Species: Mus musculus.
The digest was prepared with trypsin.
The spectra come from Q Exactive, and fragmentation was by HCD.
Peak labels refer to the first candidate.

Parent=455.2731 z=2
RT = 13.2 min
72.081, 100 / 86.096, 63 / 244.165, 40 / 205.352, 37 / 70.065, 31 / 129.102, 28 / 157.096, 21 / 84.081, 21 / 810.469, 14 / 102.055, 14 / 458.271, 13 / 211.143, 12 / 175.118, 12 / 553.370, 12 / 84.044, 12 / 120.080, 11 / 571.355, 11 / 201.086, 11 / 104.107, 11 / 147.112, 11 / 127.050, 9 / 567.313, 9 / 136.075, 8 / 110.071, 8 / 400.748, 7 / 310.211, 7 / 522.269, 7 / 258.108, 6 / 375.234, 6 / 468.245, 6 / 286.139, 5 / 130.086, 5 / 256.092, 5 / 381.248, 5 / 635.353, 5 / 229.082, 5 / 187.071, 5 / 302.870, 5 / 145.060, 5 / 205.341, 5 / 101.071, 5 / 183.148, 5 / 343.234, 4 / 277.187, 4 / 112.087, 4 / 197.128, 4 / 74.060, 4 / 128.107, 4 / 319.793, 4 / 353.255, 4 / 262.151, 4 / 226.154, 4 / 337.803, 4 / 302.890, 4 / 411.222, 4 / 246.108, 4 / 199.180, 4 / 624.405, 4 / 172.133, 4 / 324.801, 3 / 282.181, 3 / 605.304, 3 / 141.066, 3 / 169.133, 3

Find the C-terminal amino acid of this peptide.
Lysine (K).

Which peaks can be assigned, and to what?
72.081 immonium V
86.096 immonium L/I
244.165 y2+
70.065 immonium P
129.102 a2+
157.096 b2+
84.081 immonium K-NH3
810.469 y8+
102.055 immonium E
211.143 internal-PL
553.370 y5+
84.044 immonium E-H2O
201.086 internal-EA
147.112 y1+
567.313 b6+
310.211 internal-PLV
258.108 internal-GEA
286.139 b3+
130.086 y1-NH3+
381.248 internal-APLV
187.071 internal-GE
183.148 internal-PL-CO
343.234 y3+
277.187 y5++
197.128 internal-VP
226.154 y2-H2O+
411.222 internal-EAPL
624.405 y6+
282.181 internal-APL
169.133 internal-VP-CO

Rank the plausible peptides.
VGEAPLVPK
Chance of being right: 99%